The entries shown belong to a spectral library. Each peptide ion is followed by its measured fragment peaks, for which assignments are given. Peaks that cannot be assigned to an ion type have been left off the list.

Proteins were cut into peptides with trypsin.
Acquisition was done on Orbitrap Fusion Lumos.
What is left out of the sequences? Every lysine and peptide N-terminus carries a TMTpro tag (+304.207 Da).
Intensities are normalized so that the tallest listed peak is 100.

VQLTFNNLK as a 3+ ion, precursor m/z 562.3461
120.08/37 [immonium F]
221.13/6 [internal-TF-CO]
229.09/5 [internal-NN]
249.12/3 [internal-TF]
262.12/8 [internal-FN]
305.21/11 [cleaved tag]
376.16/3 [internal-FNN]
376.29/8 [a1]
404.28/49 [b1]
451.32/100 [y1]
504.35/5 [a2]
532.34/81 [b2]
564.40/31 [y2]
617.43/9 [a3]
628.40/2 [b3-NH3]
645.42/49 [b3]
661.42/7 [y3-NH3]
678.45/15 [y3]
718.48/4 [a4]
728.46/32 [b4-H2O]
746.47/38 [b4]
775.46/14 [y4-NH3]
792.49/10 [y4]
865.54/2 [a5]
875.53/4 [b5-H2O]
893.54/7 [b5]
922.53/4 [y5-NH3]
939.56/2 [y5]
1007.58/5 [b6]
1023.58/2 [y6-NH3]
1121.62/3 [b7]
Estimated confidence: 90%
Could also be: VQITFNNLK, probability 10%

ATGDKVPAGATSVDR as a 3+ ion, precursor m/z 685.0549
175.12/34 [y1]
273.12/4 [y2-NH3]
305.21/9 [cleaved tag]
348.26/3 [a1]
376.25/16 [b1]
398.20/4 [internal-PAGAT]
476.25/4 [y4]
477.30/8 [b2]
541.33/34 [b5 2+]
577.29/4 [y5]
590.86/67 [b6 2+]
649.35/33 [b4]
674.91/8 [b8 2+]
679.05/11 [parent-H2O 3+]
702.91/38 [y11 2+]
705.35/9 [y7]
738.94/6 [b10 2+]
776.39/7 [y8]
788.93/4 [y13 2+]
789.45/6 [b11 2+]
832.97/5 [b12 2+]
839.46/16 [y14 2+]
855.43/5 [y9-H2O]
856.42/6 [y9-NH3]
873.44/100 [y9]
972.51/12 [y10]
Estimated confidence: 99%

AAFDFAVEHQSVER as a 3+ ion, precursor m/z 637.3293
110.07/15 [immonium H]
120.08/43 [immonium F]
219.11/4 [internal-AF]
249.10/4 [internal-EH-H2O]
263.10/5 [internal-FD]
266.12/4 [internal-HQ]
267.11/4 [internal-EH]
304.16/4 [y2]
305.21/13 [cleaved tag]
334.14/5 [internal-AFD]
376.25/13 [b1]
378.19/24 [y6 2+]
433.71/5 [y7-H2O 2+]
447.29/26 [b2]
490.26/23 [y4]
527.77/3 [y9 2+]
594.36/12 [b3]
600.31/5 [y5-H2O]
601.29/12 [y10 2+]
618.32/32 [y5]
709.38/100 [b4]
710.86/4 [b10 2+]
755.38/45 [y6]
828.46/4 [a5]
856.45/29 [b5]
866.41/8 [y7-H2O]
867.40/4 [y7-NH3]
884.42/45 [y7]
899.49/3 [a6]
927.49/35 [b6]
983.49/25 [y8]
1026.55/8 [b7]
1054.53/18 [y9]
1155.60/9 [b8]
1201.59/8 [y10]
1316.62/7 [y11]
1463.69/5 [y12]
1534.73/3 [y13]
Estimated confidence: 99%

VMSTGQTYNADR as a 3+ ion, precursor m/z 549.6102
175.12/22 [y1]
305.21/46 [cleaved tag]
361.18/9 [y3]
376.29/20 [a1]
404.28/100 [b1]
425.19/7 [y7-H2O 2+]
458.20/7 [y4-NH3]
475.23/28 [y4]
535.32/48 [b2]
594.36/7 [a3]
604.35/18 [b3-H2O]
622.35/24 [b3]
638.29/37 [y5]
723.40/12 [b4]
739.34/40 [y6]
780.43/7 [b5]
867.39/5 [y7]
908.48/14 [b6]
Estimated confidence: 99%